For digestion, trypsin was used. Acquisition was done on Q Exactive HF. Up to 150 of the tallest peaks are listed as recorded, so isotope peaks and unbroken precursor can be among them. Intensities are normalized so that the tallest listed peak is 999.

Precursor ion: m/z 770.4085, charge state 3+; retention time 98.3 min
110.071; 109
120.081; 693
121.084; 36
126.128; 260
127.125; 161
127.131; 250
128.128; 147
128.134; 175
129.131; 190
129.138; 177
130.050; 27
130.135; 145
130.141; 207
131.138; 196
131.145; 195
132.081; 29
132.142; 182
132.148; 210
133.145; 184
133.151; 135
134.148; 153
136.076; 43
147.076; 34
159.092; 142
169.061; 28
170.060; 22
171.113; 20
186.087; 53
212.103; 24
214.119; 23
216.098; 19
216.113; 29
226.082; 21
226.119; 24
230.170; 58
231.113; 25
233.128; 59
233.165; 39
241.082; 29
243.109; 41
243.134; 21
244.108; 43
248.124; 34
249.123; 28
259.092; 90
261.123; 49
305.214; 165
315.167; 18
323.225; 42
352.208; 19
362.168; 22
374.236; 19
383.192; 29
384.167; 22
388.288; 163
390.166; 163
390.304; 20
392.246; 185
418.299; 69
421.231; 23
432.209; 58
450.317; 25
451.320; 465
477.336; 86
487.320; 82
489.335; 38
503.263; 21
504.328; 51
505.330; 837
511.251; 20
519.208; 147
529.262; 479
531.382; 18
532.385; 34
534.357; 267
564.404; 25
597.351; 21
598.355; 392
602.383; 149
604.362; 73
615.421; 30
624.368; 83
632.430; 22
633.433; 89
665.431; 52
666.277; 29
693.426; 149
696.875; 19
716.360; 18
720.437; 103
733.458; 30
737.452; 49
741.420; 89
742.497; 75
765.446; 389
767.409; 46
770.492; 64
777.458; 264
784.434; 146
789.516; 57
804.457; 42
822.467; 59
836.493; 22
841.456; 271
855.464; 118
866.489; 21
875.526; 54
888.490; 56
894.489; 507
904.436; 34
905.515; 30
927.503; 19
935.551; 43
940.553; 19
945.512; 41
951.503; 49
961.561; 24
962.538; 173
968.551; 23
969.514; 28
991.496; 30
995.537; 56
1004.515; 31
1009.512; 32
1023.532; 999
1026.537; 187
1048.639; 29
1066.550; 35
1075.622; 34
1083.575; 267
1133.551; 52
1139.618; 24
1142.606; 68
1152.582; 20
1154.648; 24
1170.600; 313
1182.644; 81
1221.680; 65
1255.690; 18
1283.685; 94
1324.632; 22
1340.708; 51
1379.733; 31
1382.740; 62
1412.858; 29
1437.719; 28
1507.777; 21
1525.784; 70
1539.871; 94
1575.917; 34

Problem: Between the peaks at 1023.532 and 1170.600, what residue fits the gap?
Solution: Here the gap is 147.068, a match for phenylalanine (F) with its residue mass of 147.068.

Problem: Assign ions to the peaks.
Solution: y1 +K[TMTpro] (451.320), y2 +M[Oxidation] (598.355), y3 +W (784.434), y4 +G (841.456), y4 2+ (421.231), y5 +Q (969.514), y6 +G (1026.537), y7 +L (1139.618), b1 +[TMTpro]-S (392.246), b2 +I (505.330), b3 +P (602.383), b4 +Y (765.446), b5 +E (894.489), b6 +E (1023.532), b7 +F (1170.600), b8 +L (1283.685), b9 +G (1340.708), b11 +QG (1525.784), y2-CH4SO (534.357), y3-CH4SO (720.437), y3-NH3 (767.409), y4-CH4SO (777.458), y5-CH4SO (905.515), y6-CH4SO (962.538), y6-NH3 (1009.512), y7-CH4SO (1075.622), b2-H2O (487.320), b7-H2O (1152.582), b11-H2O (1507.777), a2 (477.336), a4 (737.452), a5 (866.489), a6 (995.537), a7 (1142.606), a8 (1255.690), internal-LG (171.113), internal-GQ (186.087), internal-GW-CO (216.113), internal-PY-CO (233.128), internal-EE-H2O (241.082), internal-GQG (243.109), internal-GW (244.108), internal-EE (259.092), internal-PY (261.123), internal-PYE (390.166), internal-PYEE (519.208), internal-PYEEF (666.277), imm. F (120.081), imm. Y (136.076), imm. W (159.092), whole tag (305.214), reporter ion (126.128), reporter ion (127.125), reporter ion (127.131), reporter ion (128.128), reporter ion (128.134), reporter ion (129.131), reporter ion (129.138), reporter ion (130.135), reporter ion (130.141), reporter ion (131.138), reporter ion (131.145), reporter ion (132.142), reporter ion (132.148), reporter ion (133.145), reporter ion (133.151), reporter ion (134.148), imm. F isotope (121.084)

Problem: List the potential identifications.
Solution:
- [TMTpro]-SIPYEEFLGQGWM[Oxidation]K[TMTpro] [confident]

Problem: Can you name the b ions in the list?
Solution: b1, b2, b3, b4, b5, b6, b7, b8, b9 and b11.

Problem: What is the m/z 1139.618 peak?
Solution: That's y7 at m/z 1139.618, in other words the last 7 residues (LGQGWMK), charge 1+.